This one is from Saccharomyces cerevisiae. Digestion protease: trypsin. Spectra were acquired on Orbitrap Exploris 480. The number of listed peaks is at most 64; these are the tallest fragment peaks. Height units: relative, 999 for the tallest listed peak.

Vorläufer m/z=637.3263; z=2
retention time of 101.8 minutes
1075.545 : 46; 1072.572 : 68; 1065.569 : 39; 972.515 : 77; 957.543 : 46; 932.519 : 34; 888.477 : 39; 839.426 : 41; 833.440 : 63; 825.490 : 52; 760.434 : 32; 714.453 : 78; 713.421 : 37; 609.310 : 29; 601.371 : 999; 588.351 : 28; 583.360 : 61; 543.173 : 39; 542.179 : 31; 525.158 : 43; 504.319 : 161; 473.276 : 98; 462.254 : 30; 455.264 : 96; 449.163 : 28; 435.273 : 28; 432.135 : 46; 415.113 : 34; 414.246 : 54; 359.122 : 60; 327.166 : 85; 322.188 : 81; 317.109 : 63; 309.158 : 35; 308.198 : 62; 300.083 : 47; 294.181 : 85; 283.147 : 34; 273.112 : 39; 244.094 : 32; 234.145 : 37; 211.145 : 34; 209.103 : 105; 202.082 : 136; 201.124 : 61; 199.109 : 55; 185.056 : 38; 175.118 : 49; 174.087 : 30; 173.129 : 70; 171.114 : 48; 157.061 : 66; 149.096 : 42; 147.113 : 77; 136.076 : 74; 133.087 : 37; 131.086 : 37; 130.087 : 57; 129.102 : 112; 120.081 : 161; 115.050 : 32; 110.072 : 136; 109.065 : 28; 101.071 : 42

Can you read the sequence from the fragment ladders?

The precursor has m/z 637.3263 and charge 2+, which gives a neutral mass of 1272.638 Da.

y series | from C-terminus | start H2O + H+ (19.018):
y1 147.113: +128.095 = K
y2 294.181: +147.068 = F
y4 504.319: +210.138 = maybe L/I + P; order not shown
y5 601.371: +97.052 = P
y6 714.453: +113.082 = L/I
y8 957.543: +243.090 = maybe D + Q, or E + N, or G + W; order not shown
y9 1072.572: +115.029 = D
Mass difference, last y ion to MH+: 201.07 = maybe N + S; order not shown

Reading the b ions from the N-terminus, with a proton (1.007) as the start:
b2 202.082: +201.075 = maybe N + S; order not shown
b3 317.109: +115.027 = D
b4 432.135: +115.026 = D

b 432.135 plus y 714.453 differs from the neutral mass plus two protons by 128.06 = Q

That gives <201.075>DDQLP<210.138>FK; these steps do not settle the rest. L is written for L/I.

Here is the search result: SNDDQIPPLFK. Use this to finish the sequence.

SN accounts for the 201.075 gap (calc. 201.075).
PL accounts for the 210.138 gap (calc. 210.137).
Total: 1272.635 Da calculated, 1272.638 Da from the precursor.

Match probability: 99%
Assigned peaks:
mz,ion
101.071,Imm-Q
120.081,Imm-F
129.102,y1-H2O
130.087,y1-NH3
147.113,y1
174.087,a2
185.056,b2-NH3
202.082,b2
211.145,int(IP)
244.094,int(DQ)
294.181,y2
300.083,b3-NH3
308.198,int(IPP)
317.109,b3
359.122,int(DDQ)
415.113,b4-NH3
432.135,b4
455.264,int(PPLF)
504.319,y4
542.179,b5-H2O
543.173,b5-NH3
601.371,y5
714.453,y6
825.490,y7-NH3
957.543,y8
1072.572,y9